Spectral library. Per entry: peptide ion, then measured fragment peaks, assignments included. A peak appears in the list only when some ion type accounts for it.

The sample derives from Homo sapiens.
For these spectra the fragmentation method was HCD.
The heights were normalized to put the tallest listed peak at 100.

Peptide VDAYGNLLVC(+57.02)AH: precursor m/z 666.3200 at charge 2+
110.072 / 36 (imm(H))
136.076 / 100 (imm(Y))
156.077 / 53 (y1)
187.108 / 33 (a2)
199.180 / 36 (int LL-CO)
215.102 / 76 (b2)
227.115 / 11 (y2)
227.175 / 11 (int LL)
286.138 / 54 (b3)
387.145 / 52 (y3)
486.213 / 49 (y4)
599.294 / 50 (y5)
712.385 / 14 (y6)
883.438 / 25 (y8)
ID confidence: 90%

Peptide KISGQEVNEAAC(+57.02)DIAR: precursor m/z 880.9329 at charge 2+
101.071 / 13 (imm(Q))
129.112 / 12 (imm(R))
175.119 / 29 (y1)
359.239 / 53 (y3)
402.162 / 21 (int SGQE)
514.302 / 17 (b5)
634.304 / 21 (y5)
705.337 / 22 (y6)
742.409 / 18 (b7)
872.428 / 60 (precursor-NH3++)
872.924 / 100 (precursor-NH3++ isotope)
1019.459 / 69 (y9)
1118.528 / 49 (y10)
1247.562 / 30 (y11)
1248.569 / 31 (y11 isotope)
1519.676 / 62 (y14)
1520.673 / 73 (y14 isotope)
ID confidence: 99%

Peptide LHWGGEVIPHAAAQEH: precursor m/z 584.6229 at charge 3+
110.071 / 26 (imm(H))
156.076 / 38 (y1)
159.091 / 6 (imm(W))
207.124 / 5 (int PH-CO)
223.155 / 23 (a2)
235.119 / 11 (int PH)
251.150 / 100 (b2)
285.119 / 6 (y2)
343.160 / 15 (int GGEV)
382.177 / 13 (y7++)
421.698 / 6 (y8-H2O++)
430.171 / 9 (int WGGE)
430.703 / 53 (y8++)
437.228 / 20 (b3)
484.215 / 7 (y4)
501.245 / 6 (y14+++)
546.929 / 37 (y15+++)
555.252 / 13 (y5)
576.286 / 5 (int PHAAAQ)
626.289 / 27 (y6)
658.322 / 18 (y13++)
680.314 / 11 (b6)
742.851 / 10 (y14-NH3++)
751.360 / 31 (y14++)
763.348 / 12 (y7)
779.383 / 32 (b7)
860.400 / 82 (y8)
892.467 / 18 (b8)
973.483 / 9 (y9)
ID confidence: 99%

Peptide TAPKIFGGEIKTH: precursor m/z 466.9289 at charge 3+
102.055 / 15 (imm(E))
110.071 / 11 (imm(H))
120.080 / 21 (imm(F))
145.097 / 100 (a2)
156.077 / 29 (y1)
173.092 / 65 (b2)
226.155 / 35 (int PK)
239.115 / 6 (y2-H2O)
257.125 / 17 (y2)
339.238 / 16 (int PKI)
385.219 / 17 (y3)
409.568 / 35 (y11+++)
444.733 / 8 (y8++)
498.304 / 11 (y4)
501.270 / 11 (y9++)
565.322 / 16 (y10++)
600.352 / 7 (int PKIFGG)
613.848 / 25 (y11++)
684.372 / 7 (y6)
741.388 / 20 (y7)
888.455 / 29 (y8)
1001.542 / 22 (y9)
ID confidence: 99%

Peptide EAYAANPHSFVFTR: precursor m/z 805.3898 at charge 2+
136.076 / 29 (imm(Y))
175.119 / 9 (y1)
201.086 / 21 (b2)
235.108 / 6 (int AY)
276.165 / 6 (y2)
346.138 / 13 (b3-H2O)
364.147 / 12 (b3)
423.235 / 11 (y3)
435.190 / 6 (b4)
447.233 / 8 (y7++)
486.753 / 7 (y8-H2O++)
495.760 / 21 (y8++)
705.343 / 6 (y12++)
705.850 / 9 (y12++ isotope)
756.403 / 12 (y6)
796.375 / 7 (precursor-H2O++)
796.875 / 22 (precursor-NH3++)
893.458 / 9 (y7)
990.510 / 100 (y8)
1104.551 / 49 (y9)
1175.592 / 32 (y10)
1246.639 / 8 (y11)
ID confidence: 99%